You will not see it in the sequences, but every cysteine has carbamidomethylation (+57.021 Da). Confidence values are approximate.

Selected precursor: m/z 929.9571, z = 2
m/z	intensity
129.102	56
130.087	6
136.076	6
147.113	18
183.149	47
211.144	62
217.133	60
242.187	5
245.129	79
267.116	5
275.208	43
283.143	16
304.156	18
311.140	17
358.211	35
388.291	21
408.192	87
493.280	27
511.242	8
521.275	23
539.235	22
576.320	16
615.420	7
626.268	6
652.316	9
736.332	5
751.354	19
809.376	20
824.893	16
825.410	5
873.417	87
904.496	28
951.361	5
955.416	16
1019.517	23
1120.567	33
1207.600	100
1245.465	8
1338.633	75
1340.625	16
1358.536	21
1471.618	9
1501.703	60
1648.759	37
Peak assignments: [(129.102, "y1-H2O"), (130.087, "y1-NH3"), (136.076, "immonium Y"), (147.113, "y1"), (183.149, "a2"), (211.144, "b2"), (217.133, "int(PF-CO)"), (242.187, "int(LK)"), (245.129, "int(PF)"), (275.208, "y2"), (283.143, "int(FY-CO)"), (311.140, "int(FY)"), (358.211, "b3"), (388.291, "y3"), (408.192, "int(PFY)"), (493.280, "a4"), (521.275, "b4"), (539.235, "int(PFYM)"), (615.420, "y5"), (652.316, "b5"), (751.354, "y12^2"), (824.893, "y13^2"), (873.417, "y14^2"), (904.496, "y7"), (955.416, "b8"), (1019.517, "y8"), (1120.567, "y9"), (1207.600, "y10"), (1338.633, "y11"), (1358.536, "b11"), (1471.618, "b12"), (1501.703, "y12"), (1648.759, "y13")]
Peptide: IPFYMSTDCENLLKK, near certain
Elemental formula: C83H131N19O25S2
Error: -0.5 ppm
Share of listed intensity explained: 91%
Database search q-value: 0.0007
Residues whose order the peaks leave open: C9-E10

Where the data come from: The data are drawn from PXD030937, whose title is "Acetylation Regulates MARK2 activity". Material from Homo sapiens was analysed. Sample conditions: strain: 293A; material: immunopurified MARK2 gel band from transfected cells; genotype: MARK2-K82R (kinase inactive) overexpression. Digestion enzyme: trypsin. How were the spectra acquired? On Q Exactive HF, using HCD.